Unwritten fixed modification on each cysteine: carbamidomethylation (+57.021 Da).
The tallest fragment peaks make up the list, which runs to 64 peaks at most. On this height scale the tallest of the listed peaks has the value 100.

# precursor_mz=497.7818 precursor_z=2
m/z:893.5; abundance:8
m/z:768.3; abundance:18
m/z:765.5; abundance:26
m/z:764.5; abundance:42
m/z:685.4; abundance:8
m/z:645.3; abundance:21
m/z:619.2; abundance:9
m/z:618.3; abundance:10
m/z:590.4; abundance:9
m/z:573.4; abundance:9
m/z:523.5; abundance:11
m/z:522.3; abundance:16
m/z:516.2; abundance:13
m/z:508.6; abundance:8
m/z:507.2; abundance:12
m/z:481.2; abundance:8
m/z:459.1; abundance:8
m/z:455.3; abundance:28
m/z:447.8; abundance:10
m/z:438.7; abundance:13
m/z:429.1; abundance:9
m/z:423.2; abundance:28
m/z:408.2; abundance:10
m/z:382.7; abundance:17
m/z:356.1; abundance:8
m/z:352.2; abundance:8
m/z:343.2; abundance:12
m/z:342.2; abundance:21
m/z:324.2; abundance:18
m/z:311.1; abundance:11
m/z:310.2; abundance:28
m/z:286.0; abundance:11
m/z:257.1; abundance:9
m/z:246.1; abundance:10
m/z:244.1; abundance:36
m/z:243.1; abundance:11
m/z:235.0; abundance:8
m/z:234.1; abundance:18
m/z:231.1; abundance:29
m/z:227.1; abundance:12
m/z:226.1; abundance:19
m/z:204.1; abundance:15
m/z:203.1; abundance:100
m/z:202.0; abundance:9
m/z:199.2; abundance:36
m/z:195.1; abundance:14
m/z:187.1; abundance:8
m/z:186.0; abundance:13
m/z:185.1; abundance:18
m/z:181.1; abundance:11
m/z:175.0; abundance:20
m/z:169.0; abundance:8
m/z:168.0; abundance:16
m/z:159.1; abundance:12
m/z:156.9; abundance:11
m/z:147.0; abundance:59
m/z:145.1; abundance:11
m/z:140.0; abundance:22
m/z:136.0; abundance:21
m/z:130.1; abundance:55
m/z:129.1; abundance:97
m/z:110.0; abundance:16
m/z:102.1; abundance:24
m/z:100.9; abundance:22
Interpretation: TEGGKVLYK
Conf.: 99%
PTMs: none | Chemical formula: C45H75N11O14 | Share of listed intensity explained: 41% | Source protein: M-phase phosphoprotein 8 (MPHOSPH8, Q99549) | Residues: 69-77 | Protein's organism: Homo sapiens | Neutral mass: 993.549 Da
Peak annotations:
  129.1 y1-H2O
  136.0 imm. Y
  147.0 y1
  203.1 a2
  231.1 b2
  310.2 y2
  382.7 y7++
  423.2 y3
  455.3 b5-H2O
  522.3 y4
  685.4 b7
  764.5 y7
  765.5 y7 isotope
  893.5 y8

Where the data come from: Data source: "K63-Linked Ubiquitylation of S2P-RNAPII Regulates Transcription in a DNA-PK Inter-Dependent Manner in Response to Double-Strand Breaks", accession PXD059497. The analysed material came from Homo sapiens. Sample details: strain: U2OS; material: cell lysate immunoprecipitate; treatment: untreated control; antibody: control IgG; extract: immunoprecipitation, on-bead digestion. Digestion was done with trypsin. MS instrument: Orbitrap Fusion Lumos | fragmentation: HCD. MS2 resolution: low (0.5 m/z tolerance).